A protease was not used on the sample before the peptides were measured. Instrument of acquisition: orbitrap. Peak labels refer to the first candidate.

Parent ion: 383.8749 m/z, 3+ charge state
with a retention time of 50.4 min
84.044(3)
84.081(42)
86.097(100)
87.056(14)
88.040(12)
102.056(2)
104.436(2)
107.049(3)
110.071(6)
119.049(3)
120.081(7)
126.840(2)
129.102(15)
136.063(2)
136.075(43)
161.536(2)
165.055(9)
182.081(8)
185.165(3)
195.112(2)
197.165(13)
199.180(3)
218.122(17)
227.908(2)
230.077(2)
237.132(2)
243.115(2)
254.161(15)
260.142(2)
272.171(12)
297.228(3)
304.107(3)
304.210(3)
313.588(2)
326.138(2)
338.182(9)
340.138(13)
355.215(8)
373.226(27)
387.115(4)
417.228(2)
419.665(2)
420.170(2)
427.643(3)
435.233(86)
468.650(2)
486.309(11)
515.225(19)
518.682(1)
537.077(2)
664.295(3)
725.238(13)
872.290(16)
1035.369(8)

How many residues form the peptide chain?
Residues: 9.

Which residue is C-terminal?
Y, that is, tyrosine.

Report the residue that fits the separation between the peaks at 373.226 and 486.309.
Peak-to-peak difference 113.083; matches leucine or isoleucine (L/I), residue mass 113.084.

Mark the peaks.
- 182.081: y1
- 338.182: y2
- 435.233: y3
- 218.122: y3^2
- 260.142: b2
- 373.226: b3
- 486.309: b4
- 243.115: b2-NH3
- 355.215: b3-H2O
- 230.077: internal ND
- 254.161: internal PR
- 84.081: imm(K-NH3)
- 86.097: imm(L/I)
- 87.056: imm(N)
- 88.040: imm(D)
- 136.075: imm(Y)

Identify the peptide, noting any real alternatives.
KMIINDPRY (confidence 0.99)

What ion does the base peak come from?
The signal at m/z 86.097 corresponds to imm(L/I), namely the immonium ion of leucine or isoleucine.

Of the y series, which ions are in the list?
y1, y2 and y3.

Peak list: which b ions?
b2, b3 and b4.